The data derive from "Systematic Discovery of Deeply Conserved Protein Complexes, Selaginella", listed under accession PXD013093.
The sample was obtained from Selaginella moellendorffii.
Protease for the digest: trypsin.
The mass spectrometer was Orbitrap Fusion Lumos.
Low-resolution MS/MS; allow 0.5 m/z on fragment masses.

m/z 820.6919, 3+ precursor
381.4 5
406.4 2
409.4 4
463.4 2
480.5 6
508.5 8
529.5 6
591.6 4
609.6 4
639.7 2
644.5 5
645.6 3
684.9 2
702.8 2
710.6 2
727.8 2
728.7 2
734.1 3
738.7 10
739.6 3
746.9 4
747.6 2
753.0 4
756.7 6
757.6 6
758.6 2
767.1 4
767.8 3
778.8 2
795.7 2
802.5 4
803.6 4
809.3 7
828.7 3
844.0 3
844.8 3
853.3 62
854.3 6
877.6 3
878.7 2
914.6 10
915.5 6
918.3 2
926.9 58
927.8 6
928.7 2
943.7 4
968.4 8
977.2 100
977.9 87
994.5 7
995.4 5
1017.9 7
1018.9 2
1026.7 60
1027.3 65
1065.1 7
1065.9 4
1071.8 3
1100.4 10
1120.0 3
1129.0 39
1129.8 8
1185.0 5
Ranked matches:
* GFGFVTFGDENSMQDAIDGMHGK (secure, 99%)
PTMs: none | Theoretical neutral mass: 2459.0522 Da | Intensity explained: 47% | Bond coverage: 13 of 22 | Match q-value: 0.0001 | Order not fixed by the main ion series: G1-F2, G8-D9, E10-M13, G19-K23
Peak labels:
ion	m/z
b4	409.4
b5	508.5
y5	529.5
b6	609.6
y6	644.5
b7-H2O	738.7
b7	756.7
y7	757.6
y7 iso1	758.6
y14++	767.1
y8	828.7
y16++	853.3
y9	943.7
y18++	977.2
y19++	1026.7
y10	1071.8
y20++	1100.4
y21++	1129.0